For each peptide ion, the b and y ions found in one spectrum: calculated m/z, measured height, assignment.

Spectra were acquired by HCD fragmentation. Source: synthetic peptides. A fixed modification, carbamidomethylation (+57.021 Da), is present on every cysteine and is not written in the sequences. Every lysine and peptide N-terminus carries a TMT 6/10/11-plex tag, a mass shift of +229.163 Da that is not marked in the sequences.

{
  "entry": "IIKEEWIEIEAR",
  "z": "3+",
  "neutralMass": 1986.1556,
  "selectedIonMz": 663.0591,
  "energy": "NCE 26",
  "mzs": [175.119, 246.156, 343.254, 407.302, 456.338, 471.823, 488.283, 536.344, 617.325, 629.384, 685.926, 730.409, 750.447, 766.420, 806.989, 822.962, 871.511, 907.029, 1045.531, 1174.574],
  "intensities": [80, 609, 40, 30, 20, 90, 90, 170, 40, 110, 100, 40, 270, 30, 110, 90, 999, 100, 30, 20],
  "label": ["y1", "y2", "b1", "b3^2", "b2", "b4^2", "y4", "b5^2", "y5", "b6^2", "b7^2", "y6", "b8^2", "y10^2", "b9^2", "y11^2", "b10^2", "b11^2", "y8", "y9"]
}

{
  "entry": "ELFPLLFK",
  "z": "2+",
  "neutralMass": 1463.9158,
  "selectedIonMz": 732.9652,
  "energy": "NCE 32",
  "mzs": [359.213, 376.276, 472.297, 497.320, 523.344, 619.365, 636.428, 716.418, 749.512, 829.502, 846.565, 942.586, 993.633, 1089.655, 1106.718],
  "intensities": [350, 260, 539, 20, 270, 819, 160, 40, 50, 130, 999, 170, 310, 80, 170],
  "label": ["b1", "y1", "b2", "y6^2", "y2", "b3", "y3", "b4", "y4", "b5", "y5", "b6", "y6", "b7", "y7"]
}

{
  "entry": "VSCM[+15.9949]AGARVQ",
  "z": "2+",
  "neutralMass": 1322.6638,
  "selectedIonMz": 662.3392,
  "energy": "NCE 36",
  "mzs": [147.076, 246.145, 329.239, 416.271, 530.305, 539.770, 576.301, 589.305, 601.342, 723.337, 794.374, 851.395, 908.408, 922.432, 995.440],
  "intensities": [546, 267, 999, 314, 337, 709, 244, 163, 372, 128, 93, 93, 58, 116, 244],
  "label": ["y1", "y2", "b1", "b2", "y5", "b8^2", "b3", "b9^2", "y6", "b4", "b5", "b6", "y8", "b7", "y9"]
}

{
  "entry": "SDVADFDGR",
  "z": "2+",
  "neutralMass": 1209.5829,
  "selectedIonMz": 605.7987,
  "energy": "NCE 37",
  "mzs": [175.119, 232.140, 317.202, 347.167, 432.229, 494.236, 531.298, 602.335, 609.263, 680.300, 717.362, 779.368, 864.430, 894.395, 979.457, 1036.479],
  "intensities": [90, 999, 50, 20, 270, 240, 110, 80, 20, 30, 310, 90, 30, 20, 160, 20],
  "label": ["y1", "y2", "b1", "y3", "b2", "y4", "b3", "b4", "y5", "y6", "b5", "y7", "b6", "y8", "b7", "b8"]
}

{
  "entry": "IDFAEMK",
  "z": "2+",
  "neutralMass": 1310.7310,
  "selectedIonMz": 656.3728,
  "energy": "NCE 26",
  "mzs": [343.254, 376.276, 458.281, 507.316, 605.350, 636.359, 676.387, 707.396, 805.429, 854.464, 936.470, 969.491],
  "intensities": [470, 230, 999, 320, 140, 250, 200, 180, 270, 649, 110, 450],
  "label": ["b1", "y1", "b2", "y2", "b3", "y3", "b4", "y4", "b5", "y5", "b6", "y6"]
}

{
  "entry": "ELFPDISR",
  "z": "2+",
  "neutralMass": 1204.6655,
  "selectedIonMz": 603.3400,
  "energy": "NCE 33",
  "mzs": [175.119, 262.151, 359.213, 375.235, 472.297, 587.315, 619.365, 734.383, 831.445, 847.467, 944.529, 1031.561],
  "intensities": [270, 40, 240, 999, 210, 110, 410, 80, 749, 120, 80, 60],
  "label": ["y1", "y2", "b1", "y3", "b2", "y5", "b3", "y6", "b5", "y7", "b6", "b7"]
}

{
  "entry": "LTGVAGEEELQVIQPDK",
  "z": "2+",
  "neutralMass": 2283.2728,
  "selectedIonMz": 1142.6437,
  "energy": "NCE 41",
  "mzs": [343.254, 376.276, 444.302, 491.303, 501.323, 588.355, 600.392, 671.429, 716.414, 728.450, 829.498, 857.493, 928.567, 986.536, 1115.578, 1228.662, 1356.721, 1455.789],
  "intensities": [599, 999, 400, 120, 839, 679, 719, 500, 60, 320, 200, 480, 30, 400, 579, 180, 150, 20],
  "label": ["b1", "y1", "b2", "y2", "b3", "y3", "b4", "b5", "y4", "b6", "y5", "b7", "y6", "b8", "b9", "b10", "b11", "b12"]
}

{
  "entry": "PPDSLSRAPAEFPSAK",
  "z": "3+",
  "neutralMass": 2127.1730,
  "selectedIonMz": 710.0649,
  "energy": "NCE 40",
  "mzs": [316.202, 327.223, 376.276, 447.313, 491.780, 534.345, 539.303, 611.343, 626.335, 631.398, 675.864, 739.419, 778.466, 795.446, 797.925, 826.451, 841.441, 852.960, 901.486, 907.509, 978.546, 1075.599, 1146.636, 1350.721, 1801.965],
  "intensities": [100, 60, 939, 240, 240, 270, 569, 70, 180, 999, 240, 260, 350, 609, 50, 150, 70, 70, 230, 130, 200, 260, 170, 60, 50],
  "label": ["y4^2", "b1", "y1", "y2", "b7^2", "y3", "b3", "b10^2", "b4", "y4", "b11^2", "b5", "y5", "y13^2", "b13^2", "b6", "b14^2", "y14^2", "y15^2", "y6", "y7", "y8", "y9", "b11", "y15"]
}